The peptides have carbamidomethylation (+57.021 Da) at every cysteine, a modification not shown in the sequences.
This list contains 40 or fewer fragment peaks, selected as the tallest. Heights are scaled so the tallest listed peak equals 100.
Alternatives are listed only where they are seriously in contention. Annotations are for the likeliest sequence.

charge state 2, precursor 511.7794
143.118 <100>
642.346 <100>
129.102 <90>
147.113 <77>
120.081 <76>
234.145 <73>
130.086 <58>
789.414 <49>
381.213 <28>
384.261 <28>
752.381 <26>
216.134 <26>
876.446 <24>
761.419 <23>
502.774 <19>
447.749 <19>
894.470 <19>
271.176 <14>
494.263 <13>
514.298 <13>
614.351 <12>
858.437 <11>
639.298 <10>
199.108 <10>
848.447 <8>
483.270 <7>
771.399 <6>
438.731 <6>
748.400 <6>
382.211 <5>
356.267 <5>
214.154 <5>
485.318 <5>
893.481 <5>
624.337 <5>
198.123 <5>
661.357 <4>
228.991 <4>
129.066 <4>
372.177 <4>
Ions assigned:
147.113  y1 +K
234.145  y2 +S
381.213  y3 +F
639.298  y5 +EE
752.381  y6 +L
447.749  y7^2 +K[+14.0157]
483.270  y8^2 +A
129.066  b2 +GA
271.176  b3 +K[+14.0157]
384.261  b4 +L
642.346  b6 +EE
789.414  b7 +F
876.446  b8 +S
438.731  b8^2
129.102  y1-H2O
130.086  y1-NH3
216.134  y2-H2O
624.337  b6-H2O
771.399  b7-H2O
858.437  b8-H2O
356.267  a4
614.351  a6
761.419  a7
848.447  a8
502.774  prec-H2O^2
214.154  int. AK[+14.0157]
372.177  int. LEE
120.081  imm F
Peptide call: GAK[+14.0157]LEEFSK, 90%
Monoisotopic mass: 1021.5444 Da
Precursor mass error: -0.2 ppm
Matched intensity: 81%
Precursor neutral mass: 1021.544 Da
Order not fixed by the main ion series: none

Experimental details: The sample: organism: Metallosphaera javensis; material: whole cells; treatment: none (host monoculture). Protease for the digest: trypsin. Fragmentation was carried out by HCD, with Orbitrap Exploris 480 as the instrument.